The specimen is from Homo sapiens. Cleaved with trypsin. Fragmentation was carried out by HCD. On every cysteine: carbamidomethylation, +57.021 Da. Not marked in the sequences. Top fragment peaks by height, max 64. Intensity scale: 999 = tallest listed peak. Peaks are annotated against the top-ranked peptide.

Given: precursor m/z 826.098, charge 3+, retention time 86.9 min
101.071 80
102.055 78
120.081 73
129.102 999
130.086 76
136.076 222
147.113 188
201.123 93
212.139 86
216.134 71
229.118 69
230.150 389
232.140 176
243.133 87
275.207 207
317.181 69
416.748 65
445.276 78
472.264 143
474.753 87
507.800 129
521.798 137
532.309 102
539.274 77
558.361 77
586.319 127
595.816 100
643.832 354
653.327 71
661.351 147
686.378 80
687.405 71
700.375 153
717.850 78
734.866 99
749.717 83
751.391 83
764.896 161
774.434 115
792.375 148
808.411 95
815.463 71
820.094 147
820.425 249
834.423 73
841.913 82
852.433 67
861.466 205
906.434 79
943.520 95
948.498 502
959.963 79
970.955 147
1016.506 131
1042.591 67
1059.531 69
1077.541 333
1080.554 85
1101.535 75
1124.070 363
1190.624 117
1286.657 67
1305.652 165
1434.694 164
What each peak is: y1 = 147.113, y2 = 275.207, y4 = 532.309, y5 = 661.351, y6 = 774.434, y7 = 861.466, y8 = 948.498, y8++ = 474.753, y9 = 1077.541, y9++ = 539.274, y10 = 1190.624, y10++ = 595.816, y11 = 1305.652, y11++ = 653.327, y12 = 1434.694, y12++ = 717.850, y16++ = 959.963, y17++ = 1016.506, y18++ = 1080.554, y19++ = 1124.070, y19+++ = 749.717, b2 = 230.150, b3 = 317.181, b4 = 445.276, b5 = 558.361, b6 = 687.405, b7 = 815.463, b8 = 943.520, b8++ = 472.264, b9 = 1042.591, b9++ = 521.798, b10++ = 586.319, b11 = 1286.657, b11++ = 643.832, b12++ = 700.375, b13++ = 764.896, b14++ = 808.411, b19++ = 1101.535, y1-H2O = 129.102, y1-NH3 = 130.086, y9-H2O = 1059.531, b2-H2O = 212.139, precursor-H2O+++ = 820.094, precursor-NH3+++ = 820.425, int. SL = 201.123, int. KS = 216.134, int. VE = 229.118, int. LE = 243.133, immonium Q = 101.071, immonium E = 102.055
Suggested sequence: TKSKLEQQVEDLESSLEQEKK
Assignment confidence: very high, 99%
Theoretical neutral mass: 2475.2704 Da; Intensity explained: 84%; Cleavages seen: 18 of 20; Protein's organism: Homo sapiens; Precursor neutral mass: 2475.272 Da